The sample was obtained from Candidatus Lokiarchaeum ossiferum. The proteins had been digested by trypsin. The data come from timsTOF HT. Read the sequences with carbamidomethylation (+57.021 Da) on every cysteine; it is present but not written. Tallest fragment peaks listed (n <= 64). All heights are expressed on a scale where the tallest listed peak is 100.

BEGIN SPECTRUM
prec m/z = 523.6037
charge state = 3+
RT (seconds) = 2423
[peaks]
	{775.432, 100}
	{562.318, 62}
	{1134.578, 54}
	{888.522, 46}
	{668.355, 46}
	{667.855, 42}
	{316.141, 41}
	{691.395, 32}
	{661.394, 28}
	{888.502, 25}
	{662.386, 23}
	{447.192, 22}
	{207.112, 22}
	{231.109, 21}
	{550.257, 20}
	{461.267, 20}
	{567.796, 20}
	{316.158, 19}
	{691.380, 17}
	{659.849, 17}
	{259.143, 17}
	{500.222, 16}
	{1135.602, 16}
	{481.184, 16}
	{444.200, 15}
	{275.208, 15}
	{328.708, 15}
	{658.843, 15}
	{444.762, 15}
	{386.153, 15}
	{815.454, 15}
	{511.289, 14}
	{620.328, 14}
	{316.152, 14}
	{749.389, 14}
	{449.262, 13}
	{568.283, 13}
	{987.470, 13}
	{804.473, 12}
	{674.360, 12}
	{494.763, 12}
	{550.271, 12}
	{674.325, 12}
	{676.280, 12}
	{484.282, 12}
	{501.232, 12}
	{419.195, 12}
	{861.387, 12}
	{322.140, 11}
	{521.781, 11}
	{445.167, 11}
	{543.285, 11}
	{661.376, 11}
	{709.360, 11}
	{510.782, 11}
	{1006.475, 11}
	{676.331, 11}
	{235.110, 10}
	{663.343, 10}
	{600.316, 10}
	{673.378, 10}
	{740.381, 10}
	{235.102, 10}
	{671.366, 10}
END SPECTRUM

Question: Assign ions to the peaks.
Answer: 775.432: y7, 562.318: y5, 1134.578: y10, 888.522: y8, 668.355: y12++ isotope, 667.855: y12++, 661.394: y6, 447.192: internal SIDM, 207.112: a2, 550.257: b5, 461.267: y4, 567.796: y10++, 275.208: y2, 658.843: y12-H2O++, 444.762: y8++, 316.152: internal SID, 749.389: y13++, 322.140: b3, 235.110: b2, 740.381: y13-H2O++

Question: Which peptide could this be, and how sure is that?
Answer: AYSIDMINVTDAKK 99%

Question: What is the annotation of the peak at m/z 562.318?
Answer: That peak, m/z 562.318, is y5: the last 5 residues (TDAKK), charge 1+.